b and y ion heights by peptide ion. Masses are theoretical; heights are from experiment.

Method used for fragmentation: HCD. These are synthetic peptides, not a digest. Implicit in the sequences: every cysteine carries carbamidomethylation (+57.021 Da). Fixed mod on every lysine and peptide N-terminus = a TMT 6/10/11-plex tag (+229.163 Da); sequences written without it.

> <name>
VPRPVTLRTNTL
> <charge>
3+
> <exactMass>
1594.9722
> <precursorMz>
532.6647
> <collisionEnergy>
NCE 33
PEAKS
291.700 10000 "b3²⁺"
329.239 3191 "b1"
1014.594 2979 "y9"
634.378 1915 "y11²⁺"
818.473 1915 "y7"
132.102 1064 "y1"
233.150 1064 "y2"
440.284 851 "b6²⁺"
507.801 851 "y9²⁺"
496.826 638 "b7²⁺"
717.425 638 "y6"
389.760 425 "b5²⁺"
917.541 425 "y8"
582.393 213 "b3"
604.341 213 "y5"
625.401 213 "b9²⁺"

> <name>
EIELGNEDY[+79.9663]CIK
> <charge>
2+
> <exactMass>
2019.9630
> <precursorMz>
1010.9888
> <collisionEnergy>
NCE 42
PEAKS
359.213 10000 "b1"
601.339 6602 "b3"
376.276 6001 "y1"
472.297 3799 "b2"
489.360 1700 "y2"
714.424 1500 "b4"
649.390 1200 "y3"
1129.557 900 "b8"
892.420 800 "y4"
771.445 700 "b5"
885.488 700 "b6"
1014.531 400 "b7"
1007.447 300 "y5"

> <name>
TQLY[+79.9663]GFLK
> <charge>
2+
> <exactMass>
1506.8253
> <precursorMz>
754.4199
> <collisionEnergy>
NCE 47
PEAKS
459.276 10000 "b2"
376.276 8301 "y1"
331.218 7998 "b1"
572.361 4099 "b3"
489.360 3301 "y2"
693.450 2500 "y4"
636.428 1300 "y3"
872.412 1000 "b5"
815.390 900 "b4"
1019.480 400 "b6"
936.479 300 "y5"
1049.563 200 "y6"

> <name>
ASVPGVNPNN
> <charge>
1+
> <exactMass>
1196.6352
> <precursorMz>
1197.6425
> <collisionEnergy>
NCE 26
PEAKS
711.342 10000 "y7"
854.493 7700 "b7"
487.308 4700 "b3"
740.450 4299 "b6"
1065.589 1801 "b9"
344.156 900 "y3"
641.382 800 "b5"
388.239 600 "b2"
810.410 600 "y8"
458.199 500 "y4"
897.442 400 "y9"

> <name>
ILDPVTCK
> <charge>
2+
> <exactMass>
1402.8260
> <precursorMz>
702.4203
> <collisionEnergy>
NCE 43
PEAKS
571.365 10000 "b3"
343.254 6802 "b1"
833.475 6099 "y5"
637.354 3301 "y3"
376.276 2500 "y1"
456.338 2400 "b2"
536.306 2400 "y2"
948.502 600 "y6"
736.422 500 "y4"
1061.586 500 "y7"
668.418 400 "b4"
767.486 400 "b5"
868.534 100 "b6"

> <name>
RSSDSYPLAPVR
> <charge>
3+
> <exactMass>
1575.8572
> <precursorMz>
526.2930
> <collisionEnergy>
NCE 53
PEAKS
175.119 10000 "y1"
338.185 9302 "b4²⁺"
675.362 4800 "b4"
193.639 2300 "b1²⁺"
442.277 2300 "y4"
371.240 2100 "y3"
555.361 1899 "y5"
381.701 1500 "b5²⁺"
280.671 1100 "b3²⁺"
386.271 1100 "b1"
560.335 1100 "b3"
237.155 1000 "b2²⁺"
652.414 1000 "y6"
762.394 1000 "b5"
274.187 700 "y2"
463.232 500 "b6²⁺"
925.458 400 "b6"
186.124 300 "y3²⁺"
511.759 300 "b7²⁺"
473.303 200 "b2"